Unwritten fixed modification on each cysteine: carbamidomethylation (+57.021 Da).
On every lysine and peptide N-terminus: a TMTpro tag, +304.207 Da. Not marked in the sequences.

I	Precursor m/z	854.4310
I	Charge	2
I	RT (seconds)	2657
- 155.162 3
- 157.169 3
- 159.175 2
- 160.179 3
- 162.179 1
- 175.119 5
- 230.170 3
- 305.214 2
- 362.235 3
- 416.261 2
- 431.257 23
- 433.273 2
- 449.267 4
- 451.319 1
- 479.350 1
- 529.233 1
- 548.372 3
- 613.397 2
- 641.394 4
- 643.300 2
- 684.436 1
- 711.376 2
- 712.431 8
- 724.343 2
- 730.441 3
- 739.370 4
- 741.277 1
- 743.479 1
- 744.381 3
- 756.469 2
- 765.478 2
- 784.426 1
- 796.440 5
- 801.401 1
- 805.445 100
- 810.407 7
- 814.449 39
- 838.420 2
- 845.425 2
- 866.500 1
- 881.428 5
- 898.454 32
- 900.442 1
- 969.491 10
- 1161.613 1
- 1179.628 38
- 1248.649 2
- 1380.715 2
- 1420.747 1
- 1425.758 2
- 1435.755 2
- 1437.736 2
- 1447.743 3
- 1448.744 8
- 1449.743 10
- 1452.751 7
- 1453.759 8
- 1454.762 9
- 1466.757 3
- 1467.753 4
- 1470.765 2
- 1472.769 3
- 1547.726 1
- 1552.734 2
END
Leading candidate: GS[+79.9663]PLAPGPACGALR 0.99
Elemental formula: C64[13C]7H120N19[15N]2O23PS; Share of listed intensity explained: 62%; Cleavages seen: 8 of 13; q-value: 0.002; Measured neutral mass: 1706.847 Da; Residues whose order the peaks leave open: P3-L4, P8-C10, G11-L13
Fragment ions:
mz,ion
175.119,y1
305.214,intact tag
362.235,b1
416.261,y4
431.257,b2-98
529.233,b2
641.394,b4-98
711.376,a4
712.431,b5-98
739.370,b4
744.381,y7
801.401,y8
805.445,precursor-98^2
810.407,b5
845.425,precursor-18^2
866.500,b7-98
881.428,y9-17
898.454,y9
969.491,y10
1179.628,y12
1248.649,y13-98
1435.755,b13-98

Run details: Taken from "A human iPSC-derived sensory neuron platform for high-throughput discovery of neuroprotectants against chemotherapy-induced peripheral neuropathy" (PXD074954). Taxonomy: Homo sapiens. Recorded for this sample: run type: fraction series; extract: Fe-NTA phosphopeptide enrichment; fraction: 4. The protease used was trypsin. Instrument: Orbitrap Ascend, HCD.